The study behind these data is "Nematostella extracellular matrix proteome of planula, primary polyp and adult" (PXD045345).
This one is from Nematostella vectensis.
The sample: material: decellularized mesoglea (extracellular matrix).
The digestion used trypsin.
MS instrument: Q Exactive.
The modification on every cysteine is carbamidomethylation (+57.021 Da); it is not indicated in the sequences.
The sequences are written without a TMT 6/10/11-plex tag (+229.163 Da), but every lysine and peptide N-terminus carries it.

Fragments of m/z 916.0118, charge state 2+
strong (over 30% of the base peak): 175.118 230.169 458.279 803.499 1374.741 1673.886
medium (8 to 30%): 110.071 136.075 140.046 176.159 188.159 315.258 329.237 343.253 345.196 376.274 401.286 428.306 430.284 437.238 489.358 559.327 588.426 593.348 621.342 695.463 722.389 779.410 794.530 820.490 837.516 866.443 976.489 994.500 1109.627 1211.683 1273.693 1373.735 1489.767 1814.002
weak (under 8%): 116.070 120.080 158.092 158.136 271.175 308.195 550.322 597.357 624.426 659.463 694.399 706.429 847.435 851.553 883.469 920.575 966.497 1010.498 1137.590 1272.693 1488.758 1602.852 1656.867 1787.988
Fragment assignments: {"175.12": "y1 +R", "401.29": "y3 +LL", "837.52": "y7", "1109.63": "y10 +GSQ", "1272.69": "y11 +Y", "1373.74": "y12 +T", "1488.76": "y13 +D", "343.25": "b1 +L", "458.28": "b2 +D", "559.33": "b3 +T", "722.39": "b4 +Y", "779.41": "b5 +G", "866.44": "b6 +S", "994.50": "b7 +Q", "158.09": "y1-NH3", "271.18": "y2-NH3", "820.49": "y7-NH3", "976.49": "b7-H2O", "315.26": "a1", "430.28": "a2", "694.40": "a4", "308.20": "int(PPI)", "437.24": "int(PPIE)", "550.32": "int(PPIEL)", "136.08": "immonium Y", "230.17": "tag ion"}
Ranked matches:
- LDTYGSQPPIELLR (99%)
Modified residues: only the fixed ones; Elemental formula: C80[13C]4H136N19[15N]O25; Error: +0.0 ppm; Intensity explained: 52%; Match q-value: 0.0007